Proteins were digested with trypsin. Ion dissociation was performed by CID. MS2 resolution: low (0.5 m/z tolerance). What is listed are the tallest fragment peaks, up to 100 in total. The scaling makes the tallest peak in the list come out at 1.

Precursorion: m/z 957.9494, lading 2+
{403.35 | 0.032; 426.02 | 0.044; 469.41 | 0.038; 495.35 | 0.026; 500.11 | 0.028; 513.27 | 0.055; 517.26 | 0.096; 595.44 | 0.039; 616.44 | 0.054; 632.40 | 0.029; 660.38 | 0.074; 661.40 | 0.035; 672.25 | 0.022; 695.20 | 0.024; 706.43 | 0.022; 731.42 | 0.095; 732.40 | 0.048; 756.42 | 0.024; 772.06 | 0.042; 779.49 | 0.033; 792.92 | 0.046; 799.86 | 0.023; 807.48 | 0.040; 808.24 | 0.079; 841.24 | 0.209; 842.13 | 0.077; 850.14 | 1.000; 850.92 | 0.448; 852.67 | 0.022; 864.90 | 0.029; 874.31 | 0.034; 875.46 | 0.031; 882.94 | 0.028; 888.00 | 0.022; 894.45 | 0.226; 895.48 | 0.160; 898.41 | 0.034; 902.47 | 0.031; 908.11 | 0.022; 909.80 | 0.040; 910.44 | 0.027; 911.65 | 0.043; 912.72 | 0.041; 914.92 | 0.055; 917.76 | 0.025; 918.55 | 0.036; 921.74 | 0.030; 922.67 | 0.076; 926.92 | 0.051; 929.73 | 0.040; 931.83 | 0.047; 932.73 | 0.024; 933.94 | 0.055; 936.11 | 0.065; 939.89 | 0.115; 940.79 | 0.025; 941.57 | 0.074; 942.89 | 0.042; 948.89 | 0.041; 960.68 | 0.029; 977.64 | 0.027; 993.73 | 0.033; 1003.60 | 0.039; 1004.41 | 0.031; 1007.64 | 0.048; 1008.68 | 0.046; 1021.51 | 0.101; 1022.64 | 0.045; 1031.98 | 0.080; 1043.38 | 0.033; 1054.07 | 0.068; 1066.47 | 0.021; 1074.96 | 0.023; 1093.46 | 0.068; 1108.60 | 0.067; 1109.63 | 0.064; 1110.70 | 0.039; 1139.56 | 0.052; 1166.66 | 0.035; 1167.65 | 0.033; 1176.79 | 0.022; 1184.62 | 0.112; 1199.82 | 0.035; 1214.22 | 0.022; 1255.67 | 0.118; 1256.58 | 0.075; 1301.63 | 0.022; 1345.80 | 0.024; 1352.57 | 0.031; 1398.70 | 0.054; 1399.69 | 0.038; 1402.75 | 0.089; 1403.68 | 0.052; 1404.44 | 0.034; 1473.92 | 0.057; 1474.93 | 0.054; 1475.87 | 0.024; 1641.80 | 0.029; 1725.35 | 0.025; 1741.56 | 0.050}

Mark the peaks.
ion	m/z
y3+ +EVR	403.35
y4+ +N	517.26
y5+ +V	616.44
y6+ +D	731.42
y7+ +Y	894.45
y8+ +I	1007.64
y9+ +T	1108.60
y10+ +M[Oxidation]	1255.67
y11+ +F	1402.75
y14++ +PQA	850.14
b5+	513.27
b6+ +F	660.38
b7+ +M[Oxidation]	807.48
b9+ +TI	1021.51
b10+ +Y	1184.62
b12+ +DV	1398.70
b14+ +NE	1641.80
y14-H2O++	841.24
b9-H2O+	1003.60
b10-H2O+	1166.66
a6+	632.40
a7+	779.49
b6+ isotope	661.40
y6+ isotope	732.40
y7+ isotope	895.48
b9+ isotope	1022.64
y10+ isotope	1256.58
b12+ isotope	1399.69
y11+ isotope	1403.68

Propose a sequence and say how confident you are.
TDPQAFM[Oxidation]TIYDVNEVR
Confidence: very high, 99%

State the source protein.
Uncharacterized membrane-anchored protein YitT, contains DUF161 and DUF2179 domains (SAMN02745229_02421, A0A1M5ZM70, Butyrivibrio fibrisolvens), residues 280 to 295.

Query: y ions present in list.
y3, y4, y5, y6, y7, y8, y9, y10, y11 and y14.

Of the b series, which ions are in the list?
b5, b6, b7, b9, b10, b12 and b14.

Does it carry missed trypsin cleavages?
Zero.